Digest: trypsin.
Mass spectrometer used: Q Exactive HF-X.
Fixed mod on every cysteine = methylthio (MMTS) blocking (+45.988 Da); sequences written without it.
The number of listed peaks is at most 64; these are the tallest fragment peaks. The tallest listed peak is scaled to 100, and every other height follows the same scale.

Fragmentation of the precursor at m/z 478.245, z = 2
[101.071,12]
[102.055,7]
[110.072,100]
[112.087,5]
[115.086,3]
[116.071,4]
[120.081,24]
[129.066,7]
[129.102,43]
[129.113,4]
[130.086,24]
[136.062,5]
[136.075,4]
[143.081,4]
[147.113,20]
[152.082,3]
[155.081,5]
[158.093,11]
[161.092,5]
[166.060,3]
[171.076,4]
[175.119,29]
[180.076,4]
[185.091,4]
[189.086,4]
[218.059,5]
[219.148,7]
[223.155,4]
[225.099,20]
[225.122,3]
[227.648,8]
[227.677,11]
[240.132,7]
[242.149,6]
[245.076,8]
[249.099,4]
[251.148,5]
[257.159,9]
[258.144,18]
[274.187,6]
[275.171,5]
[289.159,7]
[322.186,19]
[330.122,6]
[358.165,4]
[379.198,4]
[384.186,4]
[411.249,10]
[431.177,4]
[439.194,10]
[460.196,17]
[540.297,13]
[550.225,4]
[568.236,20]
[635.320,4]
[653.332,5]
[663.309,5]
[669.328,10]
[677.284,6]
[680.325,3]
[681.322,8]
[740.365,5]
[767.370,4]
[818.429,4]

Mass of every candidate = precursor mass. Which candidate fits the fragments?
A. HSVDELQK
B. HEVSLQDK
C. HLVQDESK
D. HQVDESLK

Option A: HSVDELQK.

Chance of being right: 99%
Assigned peaks:
ion	m/z
y1	147.113
y2	275.171
y7	818.429
b2	225.099
b4	439.194
b5	568.236
b6	681.322
y1-H2O	129.102
y1-NH3	130.086
y2-H2O	257.159
y2-NH3	258.144
b5-H2O	550.225
b6-H2O	663.309
internal SVDE	431.177
Imm-Q	101.071
Imm-E	102.055
Imm-H	110.072